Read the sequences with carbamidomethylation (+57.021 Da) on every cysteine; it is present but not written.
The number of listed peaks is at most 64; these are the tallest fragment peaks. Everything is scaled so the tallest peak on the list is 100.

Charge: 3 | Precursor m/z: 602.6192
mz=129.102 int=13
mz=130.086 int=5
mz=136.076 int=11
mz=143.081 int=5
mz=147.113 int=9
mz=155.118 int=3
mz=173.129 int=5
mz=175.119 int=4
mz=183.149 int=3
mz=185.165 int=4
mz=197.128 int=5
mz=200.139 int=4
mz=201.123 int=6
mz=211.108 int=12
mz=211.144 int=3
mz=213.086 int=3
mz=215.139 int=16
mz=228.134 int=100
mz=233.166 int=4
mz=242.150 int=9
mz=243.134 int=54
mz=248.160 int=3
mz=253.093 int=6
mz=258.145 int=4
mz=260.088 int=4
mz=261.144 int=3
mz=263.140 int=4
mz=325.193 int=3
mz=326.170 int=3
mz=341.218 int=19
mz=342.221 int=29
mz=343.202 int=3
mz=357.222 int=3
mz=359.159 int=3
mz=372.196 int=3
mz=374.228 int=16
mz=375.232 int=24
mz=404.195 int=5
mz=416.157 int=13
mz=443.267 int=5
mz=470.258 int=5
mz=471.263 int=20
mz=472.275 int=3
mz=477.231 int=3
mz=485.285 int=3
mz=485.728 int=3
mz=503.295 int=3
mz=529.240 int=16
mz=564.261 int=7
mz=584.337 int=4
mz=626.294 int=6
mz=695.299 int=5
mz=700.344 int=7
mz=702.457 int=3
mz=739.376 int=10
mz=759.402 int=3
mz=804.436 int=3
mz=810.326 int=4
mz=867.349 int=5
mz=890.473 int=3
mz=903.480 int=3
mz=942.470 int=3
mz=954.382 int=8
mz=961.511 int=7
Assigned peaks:
147.11 → y1 +K
477.23 → y4 +SNE
564.26 → y5 +S
695.30 → y6 +M
810.33 → y7 +D
867.35 → y8 +G
954.38 → y9 +S
253.09 → b2 +DH
416.16 → b3 +Y
529.24 → b4 +L
626.29 → b5 +P
739.38 → b6 +I
129.10 → y1-H2O
130.09 → y1-NH3
258.15 → y2-H2O
260.09 → int(SGD)
136.08 → imm. Y
Possible peptides: {"DHYLPILSGDMSSNEK": "99%"}
Mods: none
Elemental formula: C77H120N20O28S
Theoretical neutral mass: 1804.8302 Da
Share of listed intensity explained: 23%
Bond coverage: 12 of 15
Protein match: 5'-nucleotidase (NEMVEDRAFT_v1g243427, A7S7S9)
Species: Nematostella vectensis
Residues whose order the peaks leave open: D1-H2, S13-E15

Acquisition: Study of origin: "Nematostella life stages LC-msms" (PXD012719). The sample was sourced from Nematostella vectensis. The proteins had been digested by trypsin. Measured on Q Exactive (HCD).